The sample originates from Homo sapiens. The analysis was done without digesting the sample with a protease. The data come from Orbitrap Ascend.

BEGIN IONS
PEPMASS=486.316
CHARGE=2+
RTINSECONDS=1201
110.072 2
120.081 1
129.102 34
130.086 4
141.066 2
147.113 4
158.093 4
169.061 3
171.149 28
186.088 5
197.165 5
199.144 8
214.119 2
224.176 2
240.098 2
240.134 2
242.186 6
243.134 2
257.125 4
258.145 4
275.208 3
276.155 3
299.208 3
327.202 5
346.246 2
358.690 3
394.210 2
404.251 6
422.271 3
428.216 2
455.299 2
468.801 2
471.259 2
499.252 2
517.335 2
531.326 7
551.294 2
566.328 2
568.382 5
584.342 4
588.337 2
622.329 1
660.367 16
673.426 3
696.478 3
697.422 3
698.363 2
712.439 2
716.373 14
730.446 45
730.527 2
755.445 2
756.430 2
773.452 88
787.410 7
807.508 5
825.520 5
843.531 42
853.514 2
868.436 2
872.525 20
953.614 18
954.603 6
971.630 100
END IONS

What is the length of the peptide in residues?
9 amino acid residues.

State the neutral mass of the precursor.
970.617 Da, where the mass equals 2 times (m/z − 1.00728).

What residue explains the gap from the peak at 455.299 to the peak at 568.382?
The gap comes to 113.083. The residue that fits is leucine or isoleucine (L/I), residue mass 113.084.

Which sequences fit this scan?
KLGGVIKEK
Est. probability: 0.99

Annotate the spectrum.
{"y1-18": 129.102, "y1-17": 130.086, "y1": 147.113, "int. GGV": 214.119, "b2-18": 224.176, "b2": 242.186, "y2-18": 258.145, "y2": 276.155, "b3": 299.208, "int. LGGV": 327.202, "y3": 404.251, "y8(2+)": 422.271, "b5": 455.299, "y4": 517.335, "b6": 568.382, "y6": 673.426, "b7": 696.478, "y7-18": 712.439, "y7": 730.446, "b8-18": 807.508, "b8": 825.520, "y8": 843.531, "parent": 971.630}
Apparently also in the isolation window: VVLENAAKK, charge 2, m/z 486.30; its peaks: b2 199.144, y2 275.208, y3 346.246, y5 531.326, y6 660.367, y7 773.452, y8 872.525